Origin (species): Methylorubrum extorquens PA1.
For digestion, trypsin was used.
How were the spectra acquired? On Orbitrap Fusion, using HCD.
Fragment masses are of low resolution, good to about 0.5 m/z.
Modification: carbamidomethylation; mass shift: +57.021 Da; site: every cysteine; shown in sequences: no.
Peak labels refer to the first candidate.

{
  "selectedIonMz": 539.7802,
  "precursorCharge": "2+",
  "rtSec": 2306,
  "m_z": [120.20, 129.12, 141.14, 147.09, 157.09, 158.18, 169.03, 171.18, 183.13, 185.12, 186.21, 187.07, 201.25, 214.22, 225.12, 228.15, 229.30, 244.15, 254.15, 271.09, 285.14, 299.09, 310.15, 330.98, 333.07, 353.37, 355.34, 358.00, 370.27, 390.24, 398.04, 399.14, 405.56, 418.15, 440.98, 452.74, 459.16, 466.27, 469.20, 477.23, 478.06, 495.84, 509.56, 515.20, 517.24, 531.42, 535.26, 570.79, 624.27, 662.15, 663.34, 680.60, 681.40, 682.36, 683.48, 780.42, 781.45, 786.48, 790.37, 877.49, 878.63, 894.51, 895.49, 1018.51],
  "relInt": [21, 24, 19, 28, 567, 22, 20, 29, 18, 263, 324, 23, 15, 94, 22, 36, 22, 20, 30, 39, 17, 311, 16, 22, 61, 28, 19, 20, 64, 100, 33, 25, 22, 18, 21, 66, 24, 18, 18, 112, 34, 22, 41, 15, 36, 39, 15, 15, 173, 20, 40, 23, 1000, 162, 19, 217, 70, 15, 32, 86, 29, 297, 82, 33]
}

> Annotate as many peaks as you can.
Imm-F = 120.20 | y1-H2O = 129.12 | y1 = 147.09 | a2 = 157.09 | b2 = 185.12 | a3 = 271.09 | b3 = 299.09 | y3 = 333.07 | a4 = 370.27 | y4 = 390.24 | y5-H2O = 459.16 | y5 = 477.23 | y5 M+1 = 478.06 | y6 = 624.27 | y7-H2O = 663.34 | y7 = 681.40 | y7 M+1 = 682.36 | y8 = 780.42 | y8 M+1 = 781.45 | y9-NH3 = 877.49 | y9-NH3 M+1 = 878.63 | y9 = 894.51 | y9 M+1 = 895.49

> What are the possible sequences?
1. ALNVGFSGGEK | 0.99

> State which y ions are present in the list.
y1, y3, y4, y5, y6, y7, y8 and y9.

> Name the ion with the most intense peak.
It is y7 at m/z 681.40: the last 7 residues (GFSGGEK), charge 1+.

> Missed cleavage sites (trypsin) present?
Zero missed sites.

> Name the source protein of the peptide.
Fe-S cluster assembly ATPase SufC (sufC, A0A1S1P444), residues 141 to 151.